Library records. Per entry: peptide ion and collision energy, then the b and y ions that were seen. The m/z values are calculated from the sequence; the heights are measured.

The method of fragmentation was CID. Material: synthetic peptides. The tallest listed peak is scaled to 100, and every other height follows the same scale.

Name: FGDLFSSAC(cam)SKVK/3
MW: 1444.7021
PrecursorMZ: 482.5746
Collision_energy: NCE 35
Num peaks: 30
147.113 1 y1
205.097 6 b2
231.158 1 y4(2+)
246.181 1 y2
311.173 1 y5(2+)
320.124 9 b3
346.692 1 y6(2+)
374.276 1 y3
390.208 3 y7(2+)
433.208 4 b4
433.724 13 y8(2+)
461.308 4 y4
507.258 21 y9(2+)
563.800 18 y10(2+)
580.277 3 b5
600.771 1 b11(2+)
621.313 46 y11(2+)
621.339 46 y5
649.824 100 y12(2+)
650.306 100 b12(2+)
667.309 2 b6
692.376 2 y6
754.341 1 b7
779.408 2 y7
825.378 1 b8
866.440 2 y8
985.408 1 b9
1013.508 1 y9
1072.440 1 b10
1200.535 1 b11

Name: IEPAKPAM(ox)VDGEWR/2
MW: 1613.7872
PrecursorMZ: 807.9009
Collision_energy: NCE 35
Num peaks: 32
243.134 1 b2
340.187 1 b3
354.208 1 b7(2+)
361.198 7 y2
411.224 1 b4
477.260 1 b9(2+)
490.219 1 y8(2+)
490.241 1 y3
538.745 1 y9(2+)
539.319 2 b5
547.262 14 y4
563.284 1 b11(2+)
602.793 8 y10(2+)
636.372 1 b6
638.311 2 y11(2+)
662.289 4 y5
686.838 100 y12(2+)
707.409 1 b7
751.359 3 y13(2+)
761.358 2 y6
854.444 1 b8
908.393 1 y7
953.512 1 b9
979.430 1 y8
1068.539 8 b10
1076.483 52 y9
1125.561 1 b11
1204.578 3 y10
1254.604 3 b12
1275.615 1 y11
1372.668 4 y12
1440.683 1 b13

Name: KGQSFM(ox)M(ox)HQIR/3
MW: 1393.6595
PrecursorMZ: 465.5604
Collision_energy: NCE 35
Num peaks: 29
175.119 6 y1
186.124 2 b2
201.111 1 b4(2+)
208.634 1 y3(2+)
277.164 4 y4(2+)
288.203 7 y2
314.182 1 b3
348.163 2 b6(2+)
350.682 4 y5(2+)
401.214 3 b4
416.262 17 y3
421.680 8 b7(2+)
424.199 4 y6(2+)
490.210 4 b8(2+)
497.733 5 y7(2+)
541.250 15 y8(2+)
548.283 5 b5
553.320 11 y4
554.239 10 b9(2+)
605.279 3 y9(2+)
610.781 5 b10(2+)
633.790 100 y10(2+)
695.318 2 b6
700.356 3 y5
842.354 1 b7
847.391 1 y6
979.412 1 b8
994.460 1 y7
1081.492 1 y8

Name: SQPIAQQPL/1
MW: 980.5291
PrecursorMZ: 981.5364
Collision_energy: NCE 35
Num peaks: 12
313.151 1 b3
357.213 1 y3
426.235 2 b4
485.272 2 y4
497.272 3 b5
556.309 4 y5
625.330 16 b6
669.393 1 y6
753.389 100 b7
766.446 56 y7
850.442 3 b8
894.504 1 y8

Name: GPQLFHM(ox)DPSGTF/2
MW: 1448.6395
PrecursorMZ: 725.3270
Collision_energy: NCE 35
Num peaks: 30
267.134 5 y2
283.140 3 b3
324.155 2 y3
396.224 6 b4
411.187 1 y4
414.197 1 b7(2+)
454.184 1 y8(2+)
508.240 51 y5
520.237 2 b9(2+)
527.719 1 y9(2+)
543.293 13 b5
563.753 9 b10(2+)
584.261 2 y10(2+)
592.264 9 b11(2+)
623.267 5 y6
642.788 84 b12(2+)
648.290 2 y11(2+)
680.352 11 b6
696.816 2 y12(2+)
770.303 6 y7
827.387 9 b7
907.361 26 y8
942.414 100 b8
1039.467 6 b9
1054.430 20 y9
1126.499 19 b10
1167.514 13 y10
1183.520 18 b11
1284.568 2 b12
1295.573 1 y11

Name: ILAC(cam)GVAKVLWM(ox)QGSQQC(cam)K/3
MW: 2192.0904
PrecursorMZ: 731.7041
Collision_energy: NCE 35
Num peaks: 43
227.175 10 b2
282.134 1 y4(2+)
298.213 8 b3
307.143 5 y2
354.161 1 y6(2+)
407.236 1 b8(2+)
418.190 7 y7(2+)
435.202 7 y3
456.770 4 b9(2+)
458.243 8 b4
491.708 14 y8(2+)
513.312 5 b10(2+)
515.265 3 b5
563.261 5 y4
584.747 50 y9(2+)
606.352 5 b11(2+)
614.333 21 b6
641.289 9 y10(2+)
650.293 20 y5
679.870 10 b12(2+)
685.370 9 b7
690.824 8 y11(2+)
707.314 26 y6
743.899 5 b13(2+)
754.871 9 y12(2+)
772.410 10 b14(2+)
790.390 73 y13(2+)
813.465 4 b8
815.926 6 b15(2+)
835.373 17 y7
868.435 100 y15(2+)
879.955 8 b16(2+)
912.534 13 b9
943.984 13 b17(2+)
948.450 92 y16(2+)
982.408 20 y8
1024.000 19 b18(2+)
1025.618 34 b10
1168.487 17 y9
1211.697 6 b11
1281.571 2 y10
1358.732 2 b12
1486.791 1 b13

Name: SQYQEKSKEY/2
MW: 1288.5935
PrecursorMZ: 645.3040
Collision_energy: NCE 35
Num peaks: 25
182.081 1 y1
216.098 20 b2
311.124 3 y2
379.161 9 b3
382.682 1 b6(2+)
392.198 1 y6(2+)
426.198 1 b7(2+)
439.219 6 y3
456.227 2 y7(2+)
490.246 12 b8(2+)
507.220 4 b4
526.251 12 y4
537.759 32 y8(2+)
554.767 100 b9(2+)
601.788 6 y9(2+)
636.262 30 b5
654.346 13 y5
764.357 13 b6
783.388 18 y6
851.389 13 b7
911.447 13 y7
979.484 30 b8
1074.510 40 y8
1108.527 2 b9
1202.569 1 y9

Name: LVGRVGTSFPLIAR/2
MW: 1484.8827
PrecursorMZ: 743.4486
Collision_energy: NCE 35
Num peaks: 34
213.160 1 b2
246.156 5 y2
270.181 1 b3
342.214 6 b7(2+)
359.240 5 y3
402.242 2 y7(2+)
426.282 26 b4
459.264 3 b9(2+)
472.324 10 y4
481.277 4 y9(2+)
507.790 7 b10(2+)
525.351 5 b5
564.332 7 b11(2+)
569.377 35 y5
582.372 5 b6
608.862 22 y11(2+)
637.372 19 y12(2+)
656.393 5 b13(2+)
683.420 6 b7
686.907 11 y13(2+)
716.445 27 y6
770.452 7 b8
803.477 28 y7
904.525 22 y8
917.520 52 b9
961.547 100 y9
1014.573 3 b10
1060.615 85 y10
1127.657 39 b11
1216.716 1 y11
1240.741 22 b12
1273.738 1 y12
1311.778 44 b13
1372.806 1 y13

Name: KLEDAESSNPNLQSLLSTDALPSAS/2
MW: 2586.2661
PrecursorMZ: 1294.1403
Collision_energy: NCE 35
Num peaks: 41
361.172 13 y4
371.229 1 b3
474.256 12 y5
486.256 6 b4
545.293 2 y6
557.293 5 b5
660.320 4 y7
686.336 18 b6
757.360 1 b14(2+)
761.368 7 y8
773.368 8 b7
848.400 19 y9
860.400 20 b8
870.444 7 b16(2+)
913.960 5 b17(2+)
961.484 16 y10
964.484 2 b18(2+)
974.443 97 b9
1021.997 9 b19(2+)
1057.516 20 b20(2+)
1071.495 7 b10
1074.568 9 y11
1114.058 94 b21(2+)
1161.600 16 y12
1162.584 14 b22(2+)
1185.538 22 b11
1206.100 16 b23(2+)
1241.619 40 b24(2+)
1298.622 7 b12
1402.742 5 y14
1426.681 64 b13
1513.713 22 b14
1516.785 3 y15
1613.838 77 y16
1626.797 49 b15
1727.881 13 y17
1739.881 100 b16
1814.913 6 y18
1826.913 21 b17
1901.945 11 y19
1927.961 18 b18

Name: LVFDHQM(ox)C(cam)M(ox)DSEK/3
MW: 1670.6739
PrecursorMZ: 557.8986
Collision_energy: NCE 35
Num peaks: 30
182.097 1 y3(2+)
213.160 5 b2
239.611 1 y4(2+)
276.155 1 y2
306.661 1 b5(2+)
313.129 1 y5(2+)
360.228 1 b3
363.187 1 y3
393.144 1 y6(2+)
444.208 1 b7(2+)
466.662 1 y7(2+)
475.255 1 b4
478.214 1 y4
524.223 1 b8(2+)
530.691 1 y8(2+)
597.741 1 b9(2+)
599.220 2 y9(2+)
612.314 1 b5
625.250 1 y5
655.254 1 b10(2+)
656.734 3 y10(2+)
698.770 3 b11(2+)
730.268 100 y11(2+)
740.373 1 b6
763.291 1 b12(2+)
779.802 5 y12(2+)
785.280 1 y6
887.408 1 b7
932.316 1 y7
1060.374 1 y8